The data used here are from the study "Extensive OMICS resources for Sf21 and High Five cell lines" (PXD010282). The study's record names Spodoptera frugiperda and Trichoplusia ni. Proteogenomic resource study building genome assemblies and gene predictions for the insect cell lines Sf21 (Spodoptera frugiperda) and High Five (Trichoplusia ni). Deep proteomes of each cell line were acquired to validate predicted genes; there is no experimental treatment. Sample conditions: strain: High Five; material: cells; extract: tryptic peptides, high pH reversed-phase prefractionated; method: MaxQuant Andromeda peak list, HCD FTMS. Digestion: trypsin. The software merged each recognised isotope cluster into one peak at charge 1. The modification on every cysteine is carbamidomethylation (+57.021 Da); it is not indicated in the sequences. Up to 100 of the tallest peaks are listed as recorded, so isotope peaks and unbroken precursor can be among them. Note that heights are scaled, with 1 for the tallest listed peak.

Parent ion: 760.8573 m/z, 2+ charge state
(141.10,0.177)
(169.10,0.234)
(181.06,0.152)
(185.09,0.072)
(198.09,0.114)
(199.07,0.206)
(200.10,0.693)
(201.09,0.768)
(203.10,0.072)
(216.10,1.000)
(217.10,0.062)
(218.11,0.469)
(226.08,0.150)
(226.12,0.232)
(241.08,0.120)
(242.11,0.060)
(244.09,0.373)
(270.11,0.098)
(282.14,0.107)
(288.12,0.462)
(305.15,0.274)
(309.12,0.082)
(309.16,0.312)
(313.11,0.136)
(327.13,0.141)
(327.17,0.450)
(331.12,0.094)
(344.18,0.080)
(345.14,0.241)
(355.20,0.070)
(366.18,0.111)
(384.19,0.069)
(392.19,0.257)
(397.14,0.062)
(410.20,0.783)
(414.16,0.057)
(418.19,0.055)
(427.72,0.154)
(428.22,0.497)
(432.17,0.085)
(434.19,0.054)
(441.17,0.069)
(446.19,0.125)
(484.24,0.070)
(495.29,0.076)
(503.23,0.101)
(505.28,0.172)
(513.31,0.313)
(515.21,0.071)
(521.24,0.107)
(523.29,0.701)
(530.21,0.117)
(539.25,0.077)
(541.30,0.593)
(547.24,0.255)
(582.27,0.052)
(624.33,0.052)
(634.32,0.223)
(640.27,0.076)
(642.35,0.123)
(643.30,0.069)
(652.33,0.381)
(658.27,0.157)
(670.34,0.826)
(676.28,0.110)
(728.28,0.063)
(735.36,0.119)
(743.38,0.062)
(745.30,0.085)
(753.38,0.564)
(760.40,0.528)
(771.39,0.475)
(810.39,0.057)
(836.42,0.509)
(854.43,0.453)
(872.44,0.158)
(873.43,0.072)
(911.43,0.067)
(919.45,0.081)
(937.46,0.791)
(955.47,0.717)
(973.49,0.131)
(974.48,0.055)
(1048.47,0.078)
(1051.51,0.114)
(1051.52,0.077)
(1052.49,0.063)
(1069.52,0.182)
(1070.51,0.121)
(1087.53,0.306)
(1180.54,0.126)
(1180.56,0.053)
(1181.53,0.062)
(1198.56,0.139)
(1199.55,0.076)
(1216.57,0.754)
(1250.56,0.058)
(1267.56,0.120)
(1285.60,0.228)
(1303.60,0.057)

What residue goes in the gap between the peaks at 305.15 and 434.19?
The gap equals 129.04 and corresponds to glutamate (E), which has a residue mass of 129.04.

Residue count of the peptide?
The peptide has 15 residues.

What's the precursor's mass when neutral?
From (m/z − 1.00728) × 2 we get 1519.700 Da.

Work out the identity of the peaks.
y2 = 218.11, y3 = 305.15, y4 = 434.19, b2 = 169.10, b3 = 226.12, b4 = 327.17, b5 = 428.22, b6 = 541.30, b7 = 670.34, b8 = 771.39, b9 = 872.44, b10 = 973.49, b11 = 1087.53, b12 = 1216.57, b13 = 1303.60, y2-H2O = 200.10, y2-NH3 = 201.09, y3-NH3 = 288.12, b4-H2O = 309.16, b5-H2O = 410.20, b6-H2O = 523.29, b7-H2O = 652.33, b8-H2O = 753.38, b9-H2O = 854.43, b10-H2O = 955.47, b11-H2O = 1069.52, b11-NH3 = 1070.51, b12-H2O = 1198.56, b12-NH3 = 1199.55, b13-H2O = 1285.60, a2 = 141.10, a6 = 513.31, a7 = 642.35, internal-TT-H2O = 185.09, internal-TN-H2O = 198.09, internal-TT = 203.10, internal-TN = 216.10, internal-NE-H2O = 226.08, internal-NE = 244.09, internal-NES-H2O = 313.11, internal-TNE-H2O = 327.13, internal-NES = 331.12, internal-TIE = 344.18, internal-TNE = 345.14, internal-TTTN = 418.19, internal-TNES = 432.17, internal-TTNE = 446.19, internal-TN M+1 = 217.10

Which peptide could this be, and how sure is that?
1. PAGTTIETTTNESQA: 99%

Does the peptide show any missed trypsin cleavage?
No missed cleavages.